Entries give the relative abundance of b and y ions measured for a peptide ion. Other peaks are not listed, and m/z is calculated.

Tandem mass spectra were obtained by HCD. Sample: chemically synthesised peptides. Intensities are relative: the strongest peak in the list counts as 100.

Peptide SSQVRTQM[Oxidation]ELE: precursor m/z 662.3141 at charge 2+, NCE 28
148.060 17 = y(1)
175.071 4 = b(2)
261.145 28 = y(2)
303.130 10 = b(3)
394.206 2 = b(7)^2
402.198 6 = b(4)
467.724 19 = b(8)^2
532.245 100 = b(9)^2
537.222 5 = y(4)
558.299 13 = b(5)
575.282 16 = y(9)^2
588.788 25 = b(10)^2
659.347 6 = b(6)
665.281 1 = y(5)
766.329 2 = y(6)
787.406 16 = b(7)
922.430 12 = y(7)
934.441 13 = b(8)
1021.498 11 = y(8)
1063.484 45 = b(9)
1149.557 2 = y(9)
1176.568 8 = b(10)

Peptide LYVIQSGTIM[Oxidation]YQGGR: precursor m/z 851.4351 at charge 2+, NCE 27
175.119 3 = y(1)
232.140 2 = y(2)
277.155 95 = b(2)
289.162 17 = y(3)
376.223 100 = b(3)
417.220 9 = y(4)
489.307 15 = b(4)
543.256 1 = y(10)^2
580.284 15 = y(5)
607.285 14 = y(11)^2
617.366 8 = b(5)
663.827 14 = y(12)^2
704.398 6 = b(6)
713.361 5 = y(13)^2
727.319 21 = y(6)
761.419 1 = b(7)
794.893 2 = y(14)^2
840.403 15 = y(7)
862.467 2 = b(8)
941.451 14 = y(8)
975.551 1 = b(9)
998.472 47 = y(9)
1085.504 90 = y(10)
1213.563 71 = y(11)
1326.647 35 = y(12)
1413.708 1 = b(12)
1425.715 10 = y(13)

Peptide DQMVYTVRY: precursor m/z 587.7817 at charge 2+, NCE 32
182.081 1 = y(1)
244.093 100 = b(2)
338.182 5 = y(2)
351.184 1 = y(5)^2
375.133 26 = b(3)
437.251 6 = y(3)
474.202 3 = b(4)
538.298 28 = y(4)
637.265 1 = b(5)
701.362 82 = y(5)
800.430 45 = y(6)
931.471 47 = y(7)
993.482 1 = b(8)

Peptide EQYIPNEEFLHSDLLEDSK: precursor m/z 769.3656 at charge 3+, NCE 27
147.113 1 = y(1)
234.145 7 = y(2)
258.108 11 = b(2)
349.172 2 = y(3)
421.172 9 = b(3)
478.214 2 = y(4)
522.254 1 = y(9)^2
534.256 2 = b(4)
578.796 1 = y(10)^2
591.298 1 = y(5)
652.330 1 = y(11)^2
704.383 2 = y(6)
716.851 1 = y(12)^2
781.373 2 = y(13)^2
819.409 1 = y(7)
838.394 4 = y(14)^2
886.921 100 = y(15)^2
906.441 4 = y(8)
943.463 7 = y(16)^2
1024.994 7 = y(17)^2
1043.500 5 = y(9)
1156.584 2 = y(10)
1303.653 2 = y(11)
1432.695 1 = y(12)
1561.738 1 = y(13)
1772.834 1 = y(15)

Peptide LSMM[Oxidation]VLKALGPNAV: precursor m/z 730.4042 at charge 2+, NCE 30
118.086 13 = y(1)
189.123 27 = y(2)
201.123 38 = b(2)
303.166 6 = y(3)
332.164 19 = b(3)
400.219 73 = y(4)
457.241 100 = y(5)
479.199 58 = b(4)
570.325 26 = y(6)
578.268 65 = b(5)
636.346 24 = b(12)^2
641.362 21 = y(7)
671.865 28 = b(13)^2
691.352 41 = b(6)
769.457 68 = y(8)
819.447 12 = b(7)
882.541 96 = y(9)
890.484 56 = b(8)
981.609 61 = y(10)
1003.568 93 = b(9)
1060.589 40 = b(10)
1128.645 27 = y(11)
1259.685 10 = y(12)

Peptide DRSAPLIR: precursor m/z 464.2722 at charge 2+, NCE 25
175.119 16 = y(1)
249.674 1 = y(4)^2
264.132 1 = b(5)^2
272.135 4 = b(2)
288.203 1 = y(2)
320.674 1 = b(6)^2
359.167 1 = b(3)
377.216 1 = b(7)^2
401.287 1 = y(3)
406.759 100 = y(7)^2
430.204 2 = b(4)
498.340 5 = y(4)
569.377 2 = y(5)
640.341 6 = b(6)
656.409 6 = y(6)
753.425 8 = b(7)

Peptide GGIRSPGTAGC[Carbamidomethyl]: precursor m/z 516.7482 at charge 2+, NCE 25
179.048 72 = y(1)
228.134 1 = b(3)
236.070 100 = y(2)
307.107 22 = y(3)
384.235 7 = b(4)
399.217 5 = b(9)^2
408.155 3 = y(4)
427.728 10 = b(10)^2
471.267 13 = b(5)
562.229 13 = y(6)
568.320 1 = b(6)
625.342 7 = b(7)
649.261 4 = y(7)
726.389 32 = b(8)
797.426 92 = b(9)
805.362 6 = y(8)
854.448 65 = b(10)

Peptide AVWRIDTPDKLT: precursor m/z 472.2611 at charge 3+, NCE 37
120.066 35 = y(1)
171.113 100 = b(2)
233.150 39 = y(2)
257.150 6 = b(4)^2
287.166 44 = y(5)^2
361.245 32 = y(3)
371.206 4 = b(6)^2
476.271 21 = y(4)
513.293 25 = b(4)
529.796 4 = y(9)^2
573.324 46 = y(5)
622.835 16 = y(10)^2
626.377 7 = b(5)
648.359 3 = b(11)^2
674.372 16 = y(6)
741.404 76 = b(6)
789.399 1 = y(7)
842.452 12 = b(7)
939.505 2 = b(8)
1054.532 5 = b(9)

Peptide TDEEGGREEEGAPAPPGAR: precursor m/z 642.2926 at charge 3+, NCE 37
175.119 13 = y(1)
200.619 6 = y(4)^2
217.082 39 = b(2)
249.145 67 = y(5)^2
303.178 4 = y(3)
333.190 10 = y(7)^2
346.124 8 = b(3)
400.230 38 = y(4)
475.167 2 = b(4)
497.283 85 = y(5)
568.320 23 = y(6)
665.373 100 = y(7)
668.834 1 = y(13)^2
697.345 4 = y(14)^2
725.855 25 = y(15)^2
736.410 3 = y(8)
745.311 3 = b(7)
790.377 16 = y(16)^2
793.432 11 = y(9)
854.898 21 = y(17)^2
874.354 2 = b(8)
912.411 6 = y(18)^2
922.474 3 = y(10)
1003.396 6 = b(9)
1051.517 2 = y(11)
1132.439 6 = b(10)
1180.559 2 = y(12)
1189.460 14 = b(11)
1260.497 14 = b(12)
1428.587 1 = b(14)